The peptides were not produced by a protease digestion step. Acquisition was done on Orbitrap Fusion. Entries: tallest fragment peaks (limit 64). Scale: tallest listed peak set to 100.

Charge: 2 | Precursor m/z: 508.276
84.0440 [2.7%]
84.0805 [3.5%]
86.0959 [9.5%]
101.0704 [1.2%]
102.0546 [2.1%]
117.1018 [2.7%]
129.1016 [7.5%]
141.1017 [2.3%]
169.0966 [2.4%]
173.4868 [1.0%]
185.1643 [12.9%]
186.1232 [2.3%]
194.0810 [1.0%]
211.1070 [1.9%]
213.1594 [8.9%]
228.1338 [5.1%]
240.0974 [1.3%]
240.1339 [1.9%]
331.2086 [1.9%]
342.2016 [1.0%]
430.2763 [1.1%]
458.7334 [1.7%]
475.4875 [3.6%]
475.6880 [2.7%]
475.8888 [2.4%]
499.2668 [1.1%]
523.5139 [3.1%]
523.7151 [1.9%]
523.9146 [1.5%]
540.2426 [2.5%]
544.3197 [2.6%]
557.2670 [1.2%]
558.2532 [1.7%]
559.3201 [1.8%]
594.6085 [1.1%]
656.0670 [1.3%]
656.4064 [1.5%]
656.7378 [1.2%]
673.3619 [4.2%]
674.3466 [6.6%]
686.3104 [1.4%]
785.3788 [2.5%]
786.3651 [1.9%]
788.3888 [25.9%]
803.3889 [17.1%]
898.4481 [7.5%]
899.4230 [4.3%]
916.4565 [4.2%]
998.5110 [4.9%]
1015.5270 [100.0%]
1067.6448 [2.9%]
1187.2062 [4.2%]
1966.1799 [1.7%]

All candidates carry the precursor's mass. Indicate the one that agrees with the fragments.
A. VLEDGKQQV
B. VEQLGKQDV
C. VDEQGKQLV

VLEDGKQQV, candidate A. The counts of b and y ions that match are 6 for A, 3 for B and 4 for C.

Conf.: 99%
Marked peaks: 559.3201 -> y5, 674.3466 -> y6 +D, 803.3889 -> y7 +E, 458.7334 -> y8++ +L, 213.1594 -> b2 +VL, 342.2016 -> b3 +E, 228.1338 -> y2-H2O, 785.3788 -> y7-H2O, 786.3651 -> y7-NH3, 185.1643 -> a2, 499.2668 -> p-H2O++, 84.0440 -> imm. E-H2O, 84.0805 -> imm. K-NH3, 86.0959 -> imm. L/I, 101.0704 -> imm. Q, 102.0546 -> imm. E